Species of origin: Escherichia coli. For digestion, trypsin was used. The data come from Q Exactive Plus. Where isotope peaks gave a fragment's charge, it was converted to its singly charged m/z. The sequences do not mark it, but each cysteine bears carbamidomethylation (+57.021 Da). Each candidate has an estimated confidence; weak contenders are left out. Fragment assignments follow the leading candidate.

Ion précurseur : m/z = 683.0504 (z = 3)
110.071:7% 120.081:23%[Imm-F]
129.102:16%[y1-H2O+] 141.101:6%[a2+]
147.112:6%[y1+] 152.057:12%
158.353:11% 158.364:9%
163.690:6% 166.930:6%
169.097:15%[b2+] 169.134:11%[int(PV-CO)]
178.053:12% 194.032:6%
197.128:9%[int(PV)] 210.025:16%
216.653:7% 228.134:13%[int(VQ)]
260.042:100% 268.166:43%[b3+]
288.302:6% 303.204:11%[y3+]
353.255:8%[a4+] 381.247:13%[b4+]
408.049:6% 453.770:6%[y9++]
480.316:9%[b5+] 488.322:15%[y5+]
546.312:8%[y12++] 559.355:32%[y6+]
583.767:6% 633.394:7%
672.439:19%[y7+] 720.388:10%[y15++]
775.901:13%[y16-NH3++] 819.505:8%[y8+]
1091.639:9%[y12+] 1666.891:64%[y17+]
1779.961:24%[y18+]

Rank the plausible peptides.
  APVIVQFSNGGASFIAGKGVK (confident, 99%)

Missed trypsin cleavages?
Missed cleavages: 1; C-terminal to K18.

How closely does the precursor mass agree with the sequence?
The mass error is +1.5 ppm, as the calculated m/z is 683.0493.

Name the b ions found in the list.
b2, b3, b4 and b5.